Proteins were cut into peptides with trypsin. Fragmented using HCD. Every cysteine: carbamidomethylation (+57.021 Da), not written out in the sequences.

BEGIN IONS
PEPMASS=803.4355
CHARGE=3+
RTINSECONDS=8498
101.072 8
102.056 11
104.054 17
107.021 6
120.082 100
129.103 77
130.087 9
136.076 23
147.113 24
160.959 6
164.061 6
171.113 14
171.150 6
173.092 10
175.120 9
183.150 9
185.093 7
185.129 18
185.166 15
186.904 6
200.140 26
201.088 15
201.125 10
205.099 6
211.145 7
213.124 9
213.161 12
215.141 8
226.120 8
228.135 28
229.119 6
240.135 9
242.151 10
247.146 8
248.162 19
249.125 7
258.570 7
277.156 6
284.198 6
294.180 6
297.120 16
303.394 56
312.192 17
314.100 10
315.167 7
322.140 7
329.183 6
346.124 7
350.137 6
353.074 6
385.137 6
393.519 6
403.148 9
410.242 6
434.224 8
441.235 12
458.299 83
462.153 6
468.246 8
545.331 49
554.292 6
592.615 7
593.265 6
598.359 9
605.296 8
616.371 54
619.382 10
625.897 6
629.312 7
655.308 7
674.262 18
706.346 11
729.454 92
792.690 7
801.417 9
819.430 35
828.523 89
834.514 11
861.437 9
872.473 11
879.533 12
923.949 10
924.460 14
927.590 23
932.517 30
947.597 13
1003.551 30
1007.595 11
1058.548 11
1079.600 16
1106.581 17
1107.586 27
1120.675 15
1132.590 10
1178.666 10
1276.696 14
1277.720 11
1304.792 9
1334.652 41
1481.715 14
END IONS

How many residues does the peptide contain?
Peptide length = 22 residues.

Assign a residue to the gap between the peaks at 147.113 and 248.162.
The residue matching the gap of 101.049 is threonine (T), residue mass 101.048.

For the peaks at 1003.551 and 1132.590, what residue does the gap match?
The spacing comes out at 129.039. That corresponds to glutamate (E), residue mass 129.043.

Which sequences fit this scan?
KVDFDTLLAESDFVVIASPLTK (confidence 90%)

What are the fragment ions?
102.06	imm. E
120.08	imm. F
129.10	y1-H2O
130.09	y1-NH3
147.11	y1
173.09	internal AE-CO
185.09	internal SP
185.13	internal LA
185.17	internal VI-CO
201.09	internal AE
211.15	b2-NH3
213.16	internal VI
215.14	internal TL
247.15	internal FV
248.16	y2
284.20	internal VIA
312.19	internal PLT
350.14	internal SDF
403.15	internal AESD
458.30	y4
545.33	y5
598.36	y6-H2O
605.30	b5
616.37	y6
706.35	b6
729.45	y7
801.42	b7-H2O
819.43	b7
828.52	y8
927.59	y9
932.52	b8
1003.55	b9
1132.59	b10
1334.65	b12
1481.72	b13

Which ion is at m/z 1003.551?
The ion b9 accounts for m/z 1003.551: the first 9 residues (KVDFDTLLA), charge 1+.

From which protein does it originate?
Glyoxylate reductase/hydroxypyruvate reductase (CG9331-RA, C6TP73), residues 243 to 264; number of other genes with the same peptide: 1.